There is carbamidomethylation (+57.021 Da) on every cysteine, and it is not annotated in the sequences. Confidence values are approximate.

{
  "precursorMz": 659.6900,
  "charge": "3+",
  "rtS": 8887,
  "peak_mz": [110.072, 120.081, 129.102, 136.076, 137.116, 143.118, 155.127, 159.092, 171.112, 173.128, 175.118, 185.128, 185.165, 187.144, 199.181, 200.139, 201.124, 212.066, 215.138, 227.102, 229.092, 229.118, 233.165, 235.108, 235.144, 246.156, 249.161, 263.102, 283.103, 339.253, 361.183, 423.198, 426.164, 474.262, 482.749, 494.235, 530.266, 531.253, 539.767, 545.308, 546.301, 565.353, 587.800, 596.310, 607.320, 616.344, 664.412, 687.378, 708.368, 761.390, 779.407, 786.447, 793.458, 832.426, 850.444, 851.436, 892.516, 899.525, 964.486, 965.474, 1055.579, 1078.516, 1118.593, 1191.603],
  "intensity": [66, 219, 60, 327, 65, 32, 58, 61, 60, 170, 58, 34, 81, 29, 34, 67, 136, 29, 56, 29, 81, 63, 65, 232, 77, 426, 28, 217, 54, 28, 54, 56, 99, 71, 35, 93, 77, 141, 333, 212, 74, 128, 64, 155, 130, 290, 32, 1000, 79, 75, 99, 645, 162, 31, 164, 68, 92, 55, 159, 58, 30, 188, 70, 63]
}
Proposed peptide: GDIHAITAANNLVAAAIDAR [confident]
Formula: C84H141N27O28; Calculated mass: 1976.0439 Da; Precursor error: +2.1 ppm; Matched intensity: 65%; Bonds covered: 16 of 19; Organism: Homo sapiens; Residues whose order the peaks leave open: G1-H4
Peak labels: 110.072: imm(H); 143.118: int VA-28; 171.112: int VA; 175.118: y1; 185.128: int AI; 187.144: int IT-28; 201.124: int DI-28; 215.138: int IT; 229.092: int NN; 229.118: int DI; 246.156: y2; 361.183: y3; 423.198: b4; 474.262: y4; 482.749: b10^2; 494.235: b5; 531.253: b11-17^2; 539.767: b11^2; 545.308: y5; 587.800: b12-17^2; 596.310: b12^2; 607.320: b6; 616.344: y6; 687.378: y7; 708.368: b7; 761.390: b8-18; 779.407: b8; 786.447: y8; 832.426: b9-18; 850.444: b9; 899.525: y9; 964.486: b10; 1078.516: b11; 1191.603: b12

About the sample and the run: The sample was taken from Homo sapiens. MS/MS fragmentation: HCD.